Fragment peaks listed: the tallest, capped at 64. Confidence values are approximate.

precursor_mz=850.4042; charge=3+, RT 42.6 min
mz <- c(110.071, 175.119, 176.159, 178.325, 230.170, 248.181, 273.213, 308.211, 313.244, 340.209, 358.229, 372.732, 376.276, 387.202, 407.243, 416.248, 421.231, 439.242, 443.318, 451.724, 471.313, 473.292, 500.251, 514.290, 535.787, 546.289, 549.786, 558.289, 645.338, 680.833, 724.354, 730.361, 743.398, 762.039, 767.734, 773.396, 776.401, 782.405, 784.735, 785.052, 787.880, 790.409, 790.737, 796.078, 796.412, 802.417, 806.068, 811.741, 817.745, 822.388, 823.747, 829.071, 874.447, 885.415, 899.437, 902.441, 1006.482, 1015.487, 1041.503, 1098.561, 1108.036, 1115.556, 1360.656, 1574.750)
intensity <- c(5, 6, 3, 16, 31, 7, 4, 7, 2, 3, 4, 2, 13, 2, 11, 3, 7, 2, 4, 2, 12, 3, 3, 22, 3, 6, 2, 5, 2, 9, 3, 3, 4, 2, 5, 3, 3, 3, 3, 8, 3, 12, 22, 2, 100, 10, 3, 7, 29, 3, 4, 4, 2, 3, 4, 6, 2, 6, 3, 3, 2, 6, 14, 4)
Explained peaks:
- y1, 376.276
- y3^2, 340.209
- b4, 773.396
- b4^2, 387.202
- b5, 902.441
- b5^2, 451.724
- b6^2, 500.251
- b7, 1098.561
- b7^2, 549.786
- b9, 1360.656
- b9^2, 680.833
- b10^2, 730.361
- b11, 1574.750
- b11^2, 787.880
- y3-64^2, 308.211
- y5-98^2, 439.242
- y7-98^2, 546.289
- b5-17, 885.415
- b12-98^2, 822.388
- a5, 874.447
- prec-98^3, 817.745
- prec-64^3, 829.071
- PVFDV internal, 558.289
- whole tag, 230.170
Hits:
* [+229.1629]-EREEEPVFDVDS[+79.9663]EM[+15.9949]RK[+229.1629] (99%)
Modifications: a TMT 6/10/11-plex tag on the N-terminus, phosphorylation on S12, oxidation on M14 and a TMT 6/10/11-plex tag on K16
Theoretical neutral mass: 2548.1922 Da
Explained intensity: 33%
Cleavages seen: 9 of 15
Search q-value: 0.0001

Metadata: The biological source of the sample is Mus musculus. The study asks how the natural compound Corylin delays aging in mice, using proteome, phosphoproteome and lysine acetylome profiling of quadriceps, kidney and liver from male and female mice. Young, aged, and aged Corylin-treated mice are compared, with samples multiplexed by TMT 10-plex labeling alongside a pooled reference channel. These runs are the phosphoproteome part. Enzymatic digestion was performed using trypsin. MS instrument: Orbitrap Fusion Lumos.